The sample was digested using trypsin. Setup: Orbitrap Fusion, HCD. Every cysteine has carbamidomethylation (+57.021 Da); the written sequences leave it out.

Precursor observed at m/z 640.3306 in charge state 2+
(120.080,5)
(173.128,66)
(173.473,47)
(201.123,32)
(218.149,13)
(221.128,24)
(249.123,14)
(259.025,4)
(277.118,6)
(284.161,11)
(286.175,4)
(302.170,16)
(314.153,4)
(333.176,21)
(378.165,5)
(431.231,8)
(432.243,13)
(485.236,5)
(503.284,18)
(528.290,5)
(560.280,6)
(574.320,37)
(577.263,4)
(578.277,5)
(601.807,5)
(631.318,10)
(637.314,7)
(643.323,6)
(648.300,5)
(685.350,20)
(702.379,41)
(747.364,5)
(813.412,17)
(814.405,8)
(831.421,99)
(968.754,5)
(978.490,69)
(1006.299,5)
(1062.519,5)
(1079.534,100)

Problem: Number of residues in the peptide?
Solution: Length: 12 residues.

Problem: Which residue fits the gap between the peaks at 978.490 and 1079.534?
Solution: The gap is 101.044, which matches threonine (T), residue mass 101.048.

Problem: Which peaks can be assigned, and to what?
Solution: {"y2": 218.149, "y3": 333.176, "y4": 432.243, "y5": 503.284, "y6": 574.320, "y7": 702.379, "y8": 831.421, "y9": 978.490, "y10": 1079.534, "b2": 201.123, "b3": 302.170, "b5": 578.277, "b10": 1062.519, "y7-NH3": 685.350, "y8-H2O": 813.412, "b3-H2O": 284.161, "b4-H2O": 431.231, "a2": 173.128, "precursor-H2O^2+": 631.318, "internal TF-CO": 221.128, "internal TF": 249.123, "internal FE": 277.118, "internal TFE": 378.165, "imm(F)": 120.080}

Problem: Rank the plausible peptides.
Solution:
#1 SITFEQAAVDAK (confidence 99%)

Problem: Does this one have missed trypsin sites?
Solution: No.